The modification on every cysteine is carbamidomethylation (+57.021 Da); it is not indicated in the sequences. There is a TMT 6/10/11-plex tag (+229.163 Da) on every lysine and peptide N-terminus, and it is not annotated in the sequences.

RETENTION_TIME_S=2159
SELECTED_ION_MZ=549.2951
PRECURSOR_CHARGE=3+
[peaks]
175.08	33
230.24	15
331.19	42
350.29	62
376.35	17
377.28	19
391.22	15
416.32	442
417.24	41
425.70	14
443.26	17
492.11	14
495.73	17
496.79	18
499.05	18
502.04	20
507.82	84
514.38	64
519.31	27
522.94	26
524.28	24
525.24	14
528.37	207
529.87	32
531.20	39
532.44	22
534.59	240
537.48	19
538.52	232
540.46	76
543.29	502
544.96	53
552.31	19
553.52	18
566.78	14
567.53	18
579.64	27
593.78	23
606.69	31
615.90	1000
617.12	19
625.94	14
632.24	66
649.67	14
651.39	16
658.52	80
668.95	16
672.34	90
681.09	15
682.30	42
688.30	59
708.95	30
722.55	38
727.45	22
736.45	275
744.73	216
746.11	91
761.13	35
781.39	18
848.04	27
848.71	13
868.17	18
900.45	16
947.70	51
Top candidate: TPDRVSETDIQR, very strong
Modifications: only the fixed ones
Calculated monoisotopic mass: 1644.8634 Da
Backbone bonds with an ion: 7 of 11
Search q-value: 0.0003
From protein: Neuroendocrine protein 7B2 (Scg5, P12961)
Protein positions: 31-42
What each peak is:
  175.08 y1
  331.19 b1
  350.29 b4^2
  416.32 y3
  417.24 y3 M+1
  507.82 b7^2
  531.20 y4
  615.90 b9^2
  632.24 y5
  658.52 y11^2
  672.34 b10^2
  682.30 b4-17
  736.45 b11^2

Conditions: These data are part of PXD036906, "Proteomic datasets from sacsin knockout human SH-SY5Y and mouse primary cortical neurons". Species sampled: Mus musculus. Protease for the digest: trypsin. Acquired with CID fragmentation. Fragment tolerance: 0.5 m/z.